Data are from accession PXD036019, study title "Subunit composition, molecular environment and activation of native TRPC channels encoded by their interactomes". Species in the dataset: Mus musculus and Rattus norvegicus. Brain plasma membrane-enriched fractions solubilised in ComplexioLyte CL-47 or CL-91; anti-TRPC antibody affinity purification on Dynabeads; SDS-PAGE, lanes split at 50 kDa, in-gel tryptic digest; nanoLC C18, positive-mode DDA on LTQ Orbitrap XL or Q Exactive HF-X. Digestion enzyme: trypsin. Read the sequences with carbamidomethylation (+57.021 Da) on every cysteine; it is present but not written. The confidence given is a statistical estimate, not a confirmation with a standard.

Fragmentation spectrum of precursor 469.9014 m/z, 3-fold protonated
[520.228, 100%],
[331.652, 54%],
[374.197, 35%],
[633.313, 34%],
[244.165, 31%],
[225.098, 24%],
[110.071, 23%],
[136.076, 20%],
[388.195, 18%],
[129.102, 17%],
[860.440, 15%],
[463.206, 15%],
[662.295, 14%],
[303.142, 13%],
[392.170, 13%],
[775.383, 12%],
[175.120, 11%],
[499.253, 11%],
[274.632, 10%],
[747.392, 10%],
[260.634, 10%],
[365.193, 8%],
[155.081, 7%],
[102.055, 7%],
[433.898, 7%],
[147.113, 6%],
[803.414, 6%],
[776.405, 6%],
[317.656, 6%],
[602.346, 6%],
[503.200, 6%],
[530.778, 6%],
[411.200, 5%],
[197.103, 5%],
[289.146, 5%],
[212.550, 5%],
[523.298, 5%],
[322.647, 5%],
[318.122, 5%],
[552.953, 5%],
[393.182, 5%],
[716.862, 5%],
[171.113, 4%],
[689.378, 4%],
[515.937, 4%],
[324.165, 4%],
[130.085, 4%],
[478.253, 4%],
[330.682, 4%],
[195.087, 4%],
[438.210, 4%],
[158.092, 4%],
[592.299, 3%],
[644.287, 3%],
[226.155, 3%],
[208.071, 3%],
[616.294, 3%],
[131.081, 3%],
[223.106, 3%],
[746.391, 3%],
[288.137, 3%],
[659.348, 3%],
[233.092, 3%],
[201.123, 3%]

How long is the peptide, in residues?
14 amino acid residues.

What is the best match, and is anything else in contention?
{"SHSVHGGLLGAGCR": 0.99}

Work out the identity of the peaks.
175.120 [y1] | 392.170 [y3] | 463.206 [y4] | 520.228 [y5] | 633.313 [y6] | 746.391 [y7] | 803.414 [y8] | 860.440 [y9] | 499.253 [y10++] | 592.299 [y12++] | 225.098 [b2] | 411.200 [b4] | 274.632 [b5++] | 303.142 [b6++] | 662.295 [b7] | 331.652 [b7++] | 775.383 [b8] | 388.195 [b8++] | 158.092 [y1-NH3] | 318.122 [y2-NH3] | 503.200 [y5-NH3] | 393.182 [b4-H2O] | 644.287 [b7-H2O] | 322.647 [b7-H2O++] | 197.103 [a2] | 747.392 [a8] | 171.113 [internal GL] | 195.087 [internal HG] | 324.165 [internal HSV] | 365.193 [internal HGGL] | 110.071 [Imm-H]

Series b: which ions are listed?
b2, b4, b5, b6, b7 and b8.

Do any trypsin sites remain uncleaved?
None present.